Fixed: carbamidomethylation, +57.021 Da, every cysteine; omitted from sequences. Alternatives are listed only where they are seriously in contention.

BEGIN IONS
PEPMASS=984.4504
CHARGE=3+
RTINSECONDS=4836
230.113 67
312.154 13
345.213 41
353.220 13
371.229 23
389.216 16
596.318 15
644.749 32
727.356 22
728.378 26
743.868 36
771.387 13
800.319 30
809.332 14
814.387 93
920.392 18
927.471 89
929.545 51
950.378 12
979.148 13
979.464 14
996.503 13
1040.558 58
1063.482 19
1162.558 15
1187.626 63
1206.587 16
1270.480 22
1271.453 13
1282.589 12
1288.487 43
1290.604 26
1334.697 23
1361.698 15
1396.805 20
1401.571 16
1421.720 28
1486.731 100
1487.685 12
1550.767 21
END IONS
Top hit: EAGGANDKGDEDEIESFFLLSMNHPTK - 90%
Mods: none
Formula: C126H191N33O47S
Calculated monoisotopic mass: 2950.3291 Da
Mass error: +0.1 ppm
Bond coverage: 11 of 26
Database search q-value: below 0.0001
Protein: Uncharacterized protein (100120779, A0A7M7G992)
Neutral mass: 2950.329 Da
Order taken from the database: E1-E13, N23-H24, P25-K27
Marked peaks: a3 (230.113), y3 (345.213), y5 (596.318), b13 2+ (644.749), y6 (727.356), b16-H2O 2+ (800.319), b16 2+ (809.332), y7 (814.387), y8 (927.471), y9 (1040.558), y10 (1187.626), b13-H2O (1270.480), b13-NH3 (1271.453), b13 (1288.487), y11 (1334.697), b14 (1401.571), y12 (1421.720), y13 (1550.767)

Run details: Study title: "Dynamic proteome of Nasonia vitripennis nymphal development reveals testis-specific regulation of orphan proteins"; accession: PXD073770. The biological material was derived from Nasonia vitripennis. Digestion of the proteins employed trypsin. MS instrument: Q Exactive HF.